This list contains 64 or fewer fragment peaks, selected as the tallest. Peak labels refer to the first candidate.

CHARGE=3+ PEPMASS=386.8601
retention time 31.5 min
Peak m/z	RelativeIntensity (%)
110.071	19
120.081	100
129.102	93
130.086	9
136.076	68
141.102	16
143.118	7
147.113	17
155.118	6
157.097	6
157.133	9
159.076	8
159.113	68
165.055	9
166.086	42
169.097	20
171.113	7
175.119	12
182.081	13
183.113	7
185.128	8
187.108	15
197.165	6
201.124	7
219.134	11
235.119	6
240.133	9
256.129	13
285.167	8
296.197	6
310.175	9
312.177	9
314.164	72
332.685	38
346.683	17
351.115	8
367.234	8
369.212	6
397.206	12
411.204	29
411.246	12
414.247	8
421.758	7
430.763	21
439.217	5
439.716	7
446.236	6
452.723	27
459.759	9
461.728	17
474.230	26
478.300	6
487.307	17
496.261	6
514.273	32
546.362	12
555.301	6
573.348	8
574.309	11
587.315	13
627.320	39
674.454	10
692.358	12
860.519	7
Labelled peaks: y1 +F (166.086), b2 +GV (157.097), b5 +QRN (555.301), b6 +H (692.358), b6++ (346.683), b7++ +E (411.204), b8++ +T (461.728), b8-H2O++ (452.723), a2 (129.102), immonium H (110.071), immonium F (120.081)
Best match: GVQRNHETAF (confident, 99%)
Elemental formula: C49H75N17O16 | Precursor error: +0.6 ppm | Explained intensity: 32% | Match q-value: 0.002 | From protein: Induced myeloid leukemia cell differentiation protein Mcl-1 (MCL1, Q07820) | Location: 219-228

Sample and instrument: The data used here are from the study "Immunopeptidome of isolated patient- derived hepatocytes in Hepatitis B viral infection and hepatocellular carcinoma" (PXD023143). The sample was taken from Homo sapiens. Sample conditions: extract: HLA-I bound peptides (immunoprecipitation). Measurement was carried out with no protease digestion. Run on Orbitrap Fusion Lumos, fragmented with HCD.